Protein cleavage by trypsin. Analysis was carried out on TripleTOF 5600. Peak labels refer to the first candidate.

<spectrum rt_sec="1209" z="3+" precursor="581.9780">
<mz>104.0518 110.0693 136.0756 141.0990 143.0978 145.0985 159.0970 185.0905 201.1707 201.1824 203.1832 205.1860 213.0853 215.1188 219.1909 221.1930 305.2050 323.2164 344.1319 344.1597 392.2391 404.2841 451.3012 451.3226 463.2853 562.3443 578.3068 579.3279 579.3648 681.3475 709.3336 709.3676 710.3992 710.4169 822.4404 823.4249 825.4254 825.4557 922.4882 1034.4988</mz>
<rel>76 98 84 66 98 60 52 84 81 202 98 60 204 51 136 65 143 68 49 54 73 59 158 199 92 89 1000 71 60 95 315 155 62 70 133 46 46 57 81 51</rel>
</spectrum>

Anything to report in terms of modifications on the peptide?
Yep: an iTRAQ 8-plex tag on the N-terminus and an iTRAQ 8-plex tag on K10.

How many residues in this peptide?
The peptide is 10 residues long.

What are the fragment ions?
104.0518 -> imm(M); 185.0905 -> internal PD-CO; 213.0853 -> internal PD; 392.2391 -> b1; 451.3226 -> y1; 463.2853 -> b2; 562.3443 -> y2-NH3; 578.3068 -> b3; 710.4169 -> y3; 822.4404 -> b5; 825.4557 -> y4; 922.4882 -> y5; 1034.4988 -> b7

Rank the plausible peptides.
(itraq8)-SADMLPDMQK(itraq8)
Reliability: 0.99

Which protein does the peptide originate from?
Dynein light chain (Ahy_B04g070266, A0A444ZG15), residues 44 to 53; it is shared, with other genes numbering 1.

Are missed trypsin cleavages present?
Missed sites: 0.

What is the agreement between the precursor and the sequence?
Theoretical m/z = 581.9792, thus error = -2.0 ppm.